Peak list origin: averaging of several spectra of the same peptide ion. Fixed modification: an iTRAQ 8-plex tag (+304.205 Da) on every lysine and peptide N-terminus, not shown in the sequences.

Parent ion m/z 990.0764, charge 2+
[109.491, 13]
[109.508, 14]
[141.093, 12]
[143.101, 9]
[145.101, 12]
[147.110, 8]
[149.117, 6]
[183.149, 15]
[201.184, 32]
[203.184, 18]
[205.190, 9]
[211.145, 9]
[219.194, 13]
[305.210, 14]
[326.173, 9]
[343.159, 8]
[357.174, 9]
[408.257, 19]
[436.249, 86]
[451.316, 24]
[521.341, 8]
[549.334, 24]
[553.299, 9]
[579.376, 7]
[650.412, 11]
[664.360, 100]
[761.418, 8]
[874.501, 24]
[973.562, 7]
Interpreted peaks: b3 664.360 | b1 436.249 | b5 874.501 | b2 549.334 | y1 451.316 | a1 408.257 | int(PI-CO) 183.149 | cleaved tag 305.210 | y3 650.412 | int(PI) 211.145 | int(IDP) 326.173 | int(PIVNE) 553.299 | int(NEL) 357.174 | a2 521.341 | int(VNE) 343.159 | b4 761.418 | b6 973.562 | y2 579.376
Sequences that fit:
  MIDPIVNELAQK, very high, 99%
Formula: C74[13C]14H151N21[15N]2O25S
Monoisotopic mass: 1978.1383 Da
Intensity explained: 73%
From protein: Thioredoxin M1, chloroplastic (At1g03680, O48737)
Position in protein: 109-120
Taxon: Arabidopsis thaliana
Order not fixed by the main ion series: N7-L9

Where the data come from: The sample was prepared from Arabidopsis thaliana. How were the ions fragmented? By HCD.